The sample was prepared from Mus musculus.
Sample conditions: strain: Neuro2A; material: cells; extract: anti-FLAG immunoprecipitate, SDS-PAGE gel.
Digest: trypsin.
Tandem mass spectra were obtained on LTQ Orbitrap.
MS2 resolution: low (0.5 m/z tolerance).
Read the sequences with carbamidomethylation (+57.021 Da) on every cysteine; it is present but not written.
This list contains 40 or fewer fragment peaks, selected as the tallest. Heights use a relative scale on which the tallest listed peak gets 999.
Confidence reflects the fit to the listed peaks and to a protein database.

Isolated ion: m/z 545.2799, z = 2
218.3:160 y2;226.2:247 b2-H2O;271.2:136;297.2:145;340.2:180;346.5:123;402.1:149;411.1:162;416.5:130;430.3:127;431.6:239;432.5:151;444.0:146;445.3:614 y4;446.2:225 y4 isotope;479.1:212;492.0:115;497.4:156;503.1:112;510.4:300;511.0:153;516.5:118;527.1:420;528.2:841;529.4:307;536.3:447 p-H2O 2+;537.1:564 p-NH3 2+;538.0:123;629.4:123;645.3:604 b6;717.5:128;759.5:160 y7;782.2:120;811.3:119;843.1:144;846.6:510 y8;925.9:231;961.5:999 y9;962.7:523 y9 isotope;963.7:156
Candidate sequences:
  KDSAQDVQAK: confident, 99%
Modified residues: none
Elemental formula: C44H76N14O18
Precursor mass error: -0.9 ppm
Bonds covered: 5 of 9
Protein match: Protein flightless-1 homolog (Flii, Q9JJ28)
Residues: 434-443
Measured neutral mass: 1088.545 Da